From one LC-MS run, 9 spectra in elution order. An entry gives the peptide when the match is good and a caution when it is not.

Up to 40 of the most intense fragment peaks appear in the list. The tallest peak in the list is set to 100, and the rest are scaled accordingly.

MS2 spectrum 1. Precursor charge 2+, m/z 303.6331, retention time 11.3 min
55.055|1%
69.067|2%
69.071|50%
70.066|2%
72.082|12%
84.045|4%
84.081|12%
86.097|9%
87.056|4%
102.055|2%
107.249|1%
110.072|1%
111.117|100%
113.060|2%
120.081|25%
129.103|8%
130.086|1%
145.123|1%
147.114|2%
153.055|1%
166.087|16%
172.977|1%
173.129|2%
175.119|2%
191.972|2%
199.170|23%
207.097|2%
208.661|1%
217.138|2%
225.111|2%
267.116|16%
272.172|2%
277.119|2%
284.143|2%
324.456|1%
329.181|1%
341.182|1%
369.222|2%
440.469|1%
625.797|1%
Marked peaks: no ion series assigned
What it could be: not identified
Observed mass: 605.252 Da

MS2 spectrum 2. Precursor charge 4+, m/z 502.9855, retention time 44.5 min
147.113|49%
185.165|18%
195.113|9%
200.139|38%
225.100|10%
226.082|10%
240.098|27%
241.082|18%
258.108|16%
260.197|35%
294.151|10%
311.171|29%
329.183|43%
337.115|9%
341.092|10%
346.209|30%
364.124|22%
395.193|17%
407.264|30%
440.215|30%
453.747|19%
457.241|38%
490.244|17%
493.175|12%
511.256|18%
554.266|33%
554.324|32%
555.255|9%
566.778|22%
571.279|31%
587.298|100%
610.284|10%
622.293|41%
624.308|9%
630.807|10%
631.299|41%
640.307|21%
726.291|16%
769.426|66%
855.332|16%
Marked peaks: no ion series assigned
What it could be: unassigned
Observed mass: 2007.913 Da

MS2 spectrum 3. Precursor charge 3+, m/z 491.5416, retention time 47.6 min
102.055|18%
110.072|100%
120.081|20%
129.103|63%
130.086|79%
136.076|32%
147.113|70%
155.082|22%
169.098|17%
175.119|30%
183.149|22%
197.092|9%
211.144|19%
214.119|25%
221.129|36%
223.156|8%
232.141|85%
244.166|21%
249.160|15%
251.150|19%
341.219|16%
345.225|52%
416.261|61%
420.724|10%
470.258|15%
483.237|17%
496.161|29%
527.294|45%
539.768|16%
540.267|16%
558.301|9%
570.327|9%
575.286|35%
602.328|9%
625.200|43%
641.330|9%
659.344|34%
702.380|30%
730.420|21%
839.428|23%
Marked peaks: no ion series assigned
What it could be: no confident match
Observed mass: 1471.603 Da

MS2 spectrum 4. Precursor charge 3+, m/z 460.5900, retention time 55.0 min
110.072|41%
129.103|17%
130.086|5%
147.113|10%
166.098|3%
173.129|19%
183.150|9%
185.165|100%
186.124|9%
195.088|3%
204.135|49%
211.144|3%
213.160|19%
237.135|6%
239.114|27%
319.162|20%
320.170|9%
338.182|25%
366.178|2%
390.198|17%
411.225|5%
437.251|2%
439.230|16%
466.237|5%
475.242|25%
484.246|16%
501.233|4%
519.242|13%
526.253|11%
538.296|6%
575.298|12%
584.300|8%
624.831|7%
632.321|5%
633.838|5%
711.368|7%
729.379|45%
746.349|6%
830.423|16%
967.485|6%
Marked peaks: no ion series assigned
What it could be: unassigned
Observed mass: 1378.748 Da

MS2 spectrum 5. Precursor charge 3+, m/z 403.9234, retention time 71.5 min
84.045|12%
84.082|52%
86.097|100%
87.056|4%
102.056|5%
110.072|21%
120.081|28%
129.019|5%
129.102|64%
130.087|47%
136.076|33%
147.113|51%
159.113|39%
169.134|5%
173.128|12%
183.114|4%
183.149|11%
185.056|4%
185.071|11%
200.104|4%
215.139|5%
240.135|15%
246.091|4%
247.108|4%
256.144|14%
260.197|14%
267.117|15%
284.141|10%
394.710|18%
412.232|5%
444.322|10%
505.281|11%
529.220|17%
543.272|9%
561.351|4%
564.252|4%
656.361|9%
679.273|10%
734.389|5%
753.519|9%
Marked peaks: 147.113 y1, 260.197 y2, 444.322 y4, 753.519 y7, 200.104 b2, 129.102 y1-H2O, 130.087 y1-NH3, 561.351 y10-NH3++, 84.045 imm E-H2O, 84.082 imm K-NH3, 86.097 imm L/I, 102.056 imm E
What it could be:
1) AQEKPVLIALK, leaning, 80%
Observed mass: 1208.748 Da

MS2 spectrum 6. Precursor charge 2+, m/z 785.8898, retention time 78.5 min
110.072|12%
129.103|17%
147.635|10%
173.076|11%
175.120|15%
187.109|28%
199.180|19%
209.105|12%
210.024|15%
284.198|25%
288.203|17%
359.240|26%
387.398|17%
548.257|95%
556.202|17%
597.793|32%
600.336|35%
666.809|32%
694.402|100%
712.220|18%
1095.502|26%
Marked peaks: no ion series assigned
What it could be: no reliable match
Observed mass: 1569.765 Da

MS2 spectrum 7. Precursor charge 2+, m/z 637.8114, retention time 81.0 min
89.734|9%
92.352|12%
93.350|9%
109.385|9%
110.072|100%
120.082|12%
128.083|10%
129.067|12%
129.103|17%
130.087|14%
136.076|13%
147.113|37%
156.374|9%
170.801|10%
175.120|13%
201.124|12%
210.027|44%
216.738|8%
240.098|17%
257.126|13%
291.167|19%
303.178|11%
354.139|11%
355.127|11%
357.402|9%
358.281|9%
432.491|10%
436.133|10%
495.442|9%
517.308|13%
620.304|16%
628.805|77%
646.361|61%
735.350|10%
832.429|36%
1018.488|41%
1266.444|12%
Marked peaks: no ion series assigned
What it could be: no confident match
Observed mass: 1273.608 Da

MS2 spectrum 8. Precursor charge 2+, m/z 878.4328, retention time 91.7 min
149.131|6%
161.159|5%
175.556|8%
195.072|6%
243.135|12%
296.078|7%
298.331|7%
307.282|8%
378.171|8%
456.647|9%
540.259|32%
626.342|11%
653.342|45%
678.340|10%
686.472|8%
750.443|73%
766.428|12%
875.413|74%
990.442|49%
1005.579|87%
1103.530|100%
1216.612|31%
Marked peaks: no ion series assigned
What it could be: no confident match
Observed mass: 1754.851 Da

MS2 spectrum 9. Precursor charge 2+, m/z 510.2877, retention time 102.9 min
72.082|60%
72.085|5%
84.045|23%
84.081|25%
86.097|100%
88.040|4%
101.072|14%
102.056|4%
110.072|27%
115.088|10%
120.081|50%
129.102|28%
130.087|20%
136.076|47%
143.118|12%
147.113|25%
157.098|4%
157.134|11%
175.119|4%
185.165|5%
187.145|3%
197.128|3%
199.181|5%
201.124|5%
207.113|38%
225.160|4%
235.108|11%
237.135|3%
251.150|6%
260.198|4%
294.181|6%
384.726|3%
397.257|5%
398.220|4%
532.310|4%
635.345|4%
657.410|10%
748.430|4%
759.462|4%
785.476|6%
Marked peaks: 147.113 y1, 260.198 y2, 397.257 y3, 657.410 y5, 785.476 y6, 235.108 b2, 129.102 y1-H2O, 130.087 y1-NH3, 384.726 y6-NH3++, 207.113 a2, 251.150 internal IH, 398.220 internal FIH, 84.045 imm Q-NH3, 84.081 imm K-NH3, 86.097 imm L/I, 101.072 imm Q, 110.072 imm H, 120.081 imm F, 136.076 imm Y
What it could be:
1) AYQFIHLK, leaning, 75%
Observed mass: 1018.561 Da

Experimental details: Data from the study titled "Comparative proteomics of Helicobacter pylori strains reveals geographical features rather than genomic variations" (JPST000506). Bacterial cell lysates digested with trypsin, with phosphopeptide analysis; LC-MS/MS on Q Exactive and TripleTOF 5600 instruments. Peptides were produced with trypsin as the protease.